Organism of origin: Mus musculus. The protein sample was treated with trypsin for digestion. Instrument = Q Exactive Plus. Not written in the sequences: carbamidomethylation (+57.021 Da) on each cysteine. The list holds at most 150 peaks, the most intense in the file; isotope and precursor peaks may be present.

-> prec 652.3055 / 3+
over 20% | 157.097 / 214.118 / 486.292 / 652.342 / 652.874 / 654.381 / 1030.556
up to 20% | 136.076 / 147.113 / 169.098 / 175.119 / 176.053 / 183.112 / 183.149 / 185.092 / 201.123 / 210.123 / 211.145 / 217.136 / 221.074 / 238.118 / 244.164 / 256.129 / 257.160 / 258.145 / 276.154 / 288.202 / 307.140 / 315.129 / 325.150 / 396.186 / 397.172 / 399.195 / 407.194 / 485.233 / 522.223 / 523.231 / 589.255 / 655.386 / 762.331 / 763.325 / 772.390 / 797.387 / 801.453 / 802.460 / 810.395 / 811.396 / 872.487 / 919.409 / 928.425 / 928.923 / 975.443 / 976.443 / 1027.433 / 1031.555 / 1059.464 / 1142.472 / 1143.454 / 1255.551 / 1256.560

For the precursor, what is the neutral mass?
The neutral mass is 1953.895 Da, from (m/z − 1.00728) × 3.

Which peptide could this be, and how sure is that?
VGGAEGTKLDDDFKDMEK (99%)

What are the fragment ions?
147.113 y1 | 157.097 b2 | 214.118 b3 | 258.145 y2-H2O | 276.154 y2 | 315.129 int GGAE | 396.186 b5-H2O | 399.195 y6++ | 407.194 y3 | 522.223 y4 | 523.231 y4 M+1 | 797.387 y6 | 919.409 y17-H2O++ | 928.425 y17++ | 928.923 y17++ M+1 | 1027.433 y8 | 1142.472 y9 | 1255.551 y10 | 1256.560 y10 M+1

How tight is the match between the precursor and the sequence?
Computed m/z 652.3069, giving -2.2 ppm error.

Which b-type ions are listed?
b2 and b3.

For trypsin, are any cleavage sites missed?
It contains 2, located after K8 and K14.